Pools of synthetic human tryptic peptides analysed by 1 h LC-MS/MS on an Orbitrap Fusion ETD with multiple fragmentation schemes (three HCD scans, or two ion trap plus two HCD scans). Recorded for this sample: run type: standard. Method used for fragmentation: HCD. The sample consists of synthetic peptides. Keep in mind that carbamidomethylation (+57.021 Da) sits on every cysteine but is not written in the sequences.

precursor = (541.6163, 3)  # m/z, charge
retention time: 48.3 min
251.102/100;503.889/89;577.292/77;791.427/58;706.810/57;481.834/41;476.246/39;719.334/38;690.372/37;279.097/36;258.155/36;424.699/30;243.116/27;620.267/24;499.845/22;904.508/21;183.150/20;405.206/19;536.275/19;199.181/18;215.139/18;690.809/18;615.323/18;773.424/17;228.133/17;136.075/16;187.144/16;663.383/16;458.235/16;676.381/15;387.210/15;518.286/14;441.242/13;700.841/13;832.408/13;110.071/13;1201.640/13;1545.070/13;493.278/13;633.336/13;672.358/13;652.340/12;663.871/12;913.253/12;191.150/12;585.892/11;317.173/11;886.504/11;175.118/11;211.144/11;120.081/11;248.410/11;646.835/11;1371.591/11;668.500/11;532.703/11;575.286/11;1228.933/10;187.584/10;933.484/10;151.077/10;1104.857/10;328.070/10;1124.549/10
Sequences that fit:
  DYLNNVLTLTAETR, probability 0.99
PTMs: none | Formula: C70H115N19O25 | Mass error: -2.5 ppm | Matched intensity: 51% | Bonds covered: 9 of 13 | Observed mass: 1621.827 Da | Residues whose order the peaks leave open: D1-Y2, L3-N5, E12-T13
Interpreted peaks: 175.118 = y1 +R, 405.206 = y3 +ET, 476.246 = y4 +A, 577.292 = y5 +T, 690.372 = y6 +L, 791.427 = y7 +T, 904.508 = y8 +L, 279.097 = b2 +DY, 620.267 = b5 +LNN, 719.334 = b6 +V, 832.408 = b7 +L, 933.484 = b8 +T, 258.155 = y2-18, 458.235 = y4-18, 672.358 = y6-18, 773.424 = y7-18, 387.210 = y7-18^2, 886.504 = y8-18, 493.278 = y9-18^2, 663.871 = y12-18^2, 251.102 = a2, 187.144 = internal-LT-28, 215.139 = internal-LT, 228.133 = internal-LN, 441.242 = internal-LNNV, 136.075 = imm(Y)